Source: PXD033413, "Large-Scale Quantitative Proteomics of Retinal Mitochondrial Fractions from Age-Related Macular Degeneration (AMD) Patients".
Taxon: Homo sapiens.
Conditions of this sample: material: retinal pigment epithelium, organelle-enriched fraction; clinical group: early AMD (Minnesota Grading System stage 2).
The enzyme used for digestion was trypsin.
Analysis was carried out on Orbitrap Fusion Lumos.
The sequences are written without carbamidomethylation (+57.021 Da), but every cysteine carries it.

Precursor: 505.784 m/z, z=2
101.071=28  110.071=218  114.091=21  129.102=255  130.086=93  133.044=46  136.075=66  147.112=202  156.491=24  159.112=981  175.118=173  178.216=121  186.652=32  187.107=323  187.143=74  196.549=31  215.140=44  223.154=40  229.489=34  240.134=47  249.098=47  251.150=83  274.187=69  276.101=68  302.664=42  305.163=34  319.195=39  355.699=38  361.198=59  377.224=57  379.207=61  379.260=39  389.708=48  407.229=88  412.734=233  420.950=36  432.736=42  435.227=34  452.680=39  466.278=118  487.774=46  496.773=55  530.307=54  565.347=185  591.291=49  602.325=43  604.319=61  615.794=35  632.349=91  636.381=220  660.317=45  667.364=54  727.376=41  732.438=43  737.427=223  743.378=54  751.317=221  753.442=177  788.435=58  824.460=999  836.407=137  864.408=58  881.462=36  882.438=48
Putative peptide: SVSTAVYKR - very high, 99%
Modifications: none; Explained intensity: 49%; Backbone bonds with an ion: 6 of 8; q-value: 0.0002; Precursor neutral mass: 1009.553 Da
Identified fragments:
101.071=28[unassigned]  110.071=218[unassigned]  114.091=21[unassigned]  129.102=255[unassigned]  130.086=93[unassigned]  133.044=46[unassigned]  136.075=66[imm(Y)]  147.112=202[unassigned]  156.491=24[unassigned]  159.112=981[a2]  175.118=173[y1]  178.216=121[unassigned]  186.652=32[unassigned]  187.107=323[b2]  187.143=74[unassigned]  196.549=31[unassigned]  215.140=44[unassigned]  223.154=40[unassigned]  229.489=34[unassigned]  240.134=47[unassigned]  249.098=47[unassigned]  251.150=83[unassigned]  274.187=69[unassigned]  276.101=68[unassigned]  302.664=42[unassigned]  305.163=34[unassigned]  319.195=39[unassigned]  355.699=38[unassigned]  361.198=59[unassigned]  377.224=57[unassigned]  379.207=61[unassigned]  379.260=39[unassigned]  389.708=48[unassigned]  407.229=88[unassigned]  412.734=233[y7++]  420.950=36[unassigned]  432.736=42[unassigned]  435.227=34[unassigned]  452.680=39[unassigned]  466.278=118[y3]  487.774=46[unassigned]  496.773=55[unassigned]  530.307=54[unassigned]  565.347=185[y4]  591.291=49[unassigned]  602.325=43[unassigned]  604.319=61[unassigned]  615.794=35[unassigned]  632.349=91[unassigned]  636.381=220[y5]  660.317=45[unassigned]  667.364=54[unassigned]  727.376=41[unassigned]  732.438=43[unassigned]  737.427=223[y6]  743.378=54[unassigned]  751.317=221[unassigned]  753.442=177[unassigned]  788.435=58[unassigned]  824.460=999[y7]  836.407=137[unassigned]  864.408=58[unassigned]  881.462=36[unassigned]  882.438=48[unassigned]